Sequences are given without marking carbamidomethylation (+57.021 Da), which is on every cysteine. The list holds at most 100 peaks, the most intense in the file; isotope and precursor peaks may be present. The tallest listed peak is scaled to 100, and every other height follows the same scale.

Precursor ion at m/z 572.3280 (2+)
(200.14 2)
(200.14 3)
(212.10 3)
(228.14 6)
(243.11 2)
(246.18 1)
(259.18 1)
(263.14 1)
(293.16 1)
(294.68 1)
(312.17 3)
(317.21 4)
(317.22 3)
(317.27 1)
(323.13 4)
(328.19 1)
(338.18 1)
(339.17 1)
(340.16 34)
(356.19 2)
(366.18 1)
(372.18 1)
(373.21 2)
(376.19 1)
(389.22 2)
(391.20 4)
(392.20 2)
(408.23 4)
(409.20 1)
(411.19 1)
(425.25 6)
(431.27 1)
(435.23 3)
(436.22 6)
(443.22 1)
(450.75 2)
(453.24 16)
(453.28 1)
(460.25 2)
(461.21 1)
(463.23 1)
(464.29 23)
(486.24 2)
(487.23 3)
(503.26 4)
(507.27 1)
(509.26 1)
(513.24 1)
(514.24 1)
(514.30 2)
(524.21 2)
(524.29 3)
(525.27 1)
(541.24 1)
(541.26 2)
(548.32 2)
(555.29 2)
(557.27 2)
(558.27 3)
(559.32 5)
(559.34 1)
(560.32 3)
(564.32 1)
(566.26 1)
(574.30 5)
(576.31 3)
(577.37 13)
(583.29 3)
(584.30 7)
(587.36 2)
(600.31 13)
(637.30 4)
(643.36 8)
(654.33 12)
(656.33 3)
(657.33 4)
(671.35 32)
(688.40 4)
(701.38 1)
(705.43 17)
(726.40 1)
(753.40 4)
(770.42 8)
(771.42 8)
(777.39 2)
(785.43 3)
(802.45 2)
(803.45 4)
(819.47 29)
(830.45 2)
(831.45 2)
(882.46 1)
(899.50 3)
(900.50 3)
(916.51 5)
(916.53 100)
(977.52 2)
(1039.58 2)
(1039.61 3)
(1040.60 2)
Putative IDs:
* NLPNQIFAVK (near certain)
PTMs: none
Theoretical neutral mass: 1142.6448 Da
Cleavages seen: 6 of 9
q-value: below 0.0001
Protein match: ER membrane protein complex subunit 1 (emc1, O13981)
Organism: Schizosaccharomyces pombe
Precursor neutral mass: 1142.641 Da
What each peak is: 200.14 [a2] | 246.18 [y2] | 340.16 [int(PNQ)] | 356.19 [int(NQI)] | 389.22 [int(QIF)] | 431.27 [int(IFAV)] | 453.24 [int(LPNQ)] | 460.25 [int(QIFA)] | 464.29 [y4] | 503.26 [int(NQIF)] | 577.37 [y5] | 600.31 [int(PNQIF)] | 671.35 [int(PNQIFA)] | 688.40 [y6-NH3] | 705.43 [y6] | 802.45 [y7-NH3] | 819.47 [y7] | 899.50 [y8-NH3] | 900.50 [y8-NH3 iso1] | 916.53 [y8]

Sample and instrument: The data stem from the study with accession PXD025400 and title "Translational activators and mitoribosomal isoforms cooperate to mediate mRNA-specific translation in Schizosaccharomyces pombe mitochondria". The sample was prepared from Schizosaccharomyces pombe 927. Conditions of this sample: material: mitochondria; extract: anti-cMyc immunoprecipitate. Protein digestion was performed with trypsin. Run on timsTOF Pro.